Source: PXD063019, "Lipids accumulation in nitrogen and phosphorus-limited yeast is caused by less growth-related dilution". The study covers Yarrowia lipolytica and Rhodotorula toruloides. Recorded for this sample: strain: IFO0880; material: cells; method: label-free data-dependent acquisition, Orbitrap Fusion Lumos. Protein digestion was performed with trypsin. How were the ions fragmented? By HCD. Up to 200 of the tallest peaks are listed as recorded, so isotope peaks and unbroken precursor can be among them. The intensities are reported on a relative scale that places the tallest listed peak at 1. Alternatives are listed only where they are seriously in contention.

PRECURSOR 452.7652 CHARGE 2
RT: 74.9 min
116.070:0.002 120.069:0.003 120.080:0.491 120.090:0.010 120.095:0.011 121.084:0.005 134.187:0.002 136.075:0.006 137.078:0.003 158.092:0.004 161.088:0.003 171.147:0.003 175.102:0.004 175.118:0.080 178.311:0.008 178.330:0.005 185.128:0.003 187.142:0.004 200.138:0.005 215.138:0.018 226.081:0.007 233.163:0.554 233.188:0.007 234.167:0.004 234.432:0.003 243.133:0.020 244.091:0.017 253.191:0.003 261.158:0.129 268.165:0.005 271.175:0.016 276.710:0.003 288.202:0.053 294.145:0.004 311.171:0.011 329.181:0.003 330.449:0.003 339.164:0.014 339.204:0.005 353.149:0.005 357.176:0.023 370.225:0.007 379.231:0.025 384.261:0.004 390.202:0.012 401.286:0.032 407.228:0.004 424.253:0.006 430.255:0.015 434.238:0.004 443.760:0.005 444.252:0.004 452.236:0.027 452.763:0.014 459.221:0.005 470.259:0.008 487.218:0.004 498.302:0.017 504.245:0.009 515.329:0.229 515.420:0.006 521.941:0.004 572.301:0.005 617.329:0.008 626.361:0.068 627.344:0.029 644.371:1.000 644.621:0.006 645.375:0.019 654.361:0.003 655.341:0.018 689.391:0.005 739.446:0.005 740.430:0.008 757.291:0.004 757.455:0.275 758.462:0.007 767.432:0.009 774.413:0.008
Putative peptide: FLENIIR (0.99)
Theoretical neutral mass: 903.5178 Da
Mass error: -2.2 ppm
Backbone bonds with an ion: 6 of 6
Neutral mass: 903.516 Da
Cleavage: one end was not made by the enzyme
Annotated peaks:
ion	m/z
imm F	120.080
imm F 13C	121.084
y(1)-NH3	158.092
y(1)	175.118
int. LE-CO	215.138
int. EN-H2O	226.081
a(2)	233.163
a(2) 13C	234.167
int. LE	243.133
int. EN	244.091
b(2)	261.158
y(2)-NH3	271.175
y(2)	288.202
int. LEN-H2O	339.164
int. LEN	357.176
y(6)-H2O 2+	370.225
y(6) 2+	379.231
y(3)-NH3	384.261
b(3)	390.202
y(3)	401.286
precursor-H2O 2+	443.760
precursor-NH3 2+	444.252
precursor 2+	452.763
int. LENI	470.259
b(4)-NH3	487.218
y(4)-NH3	498.302
b(4)	504.245
y(4)	515.329
b(5)	617.329
y(5)-H2O	626.361
y(5)-NH3	627.344
y(5)	644.371
y(5) 13C	645.375
y(6)-H2O	739.446
y(6)-NH3	740.430
y(6)	757.455
y(6) 13C	758.462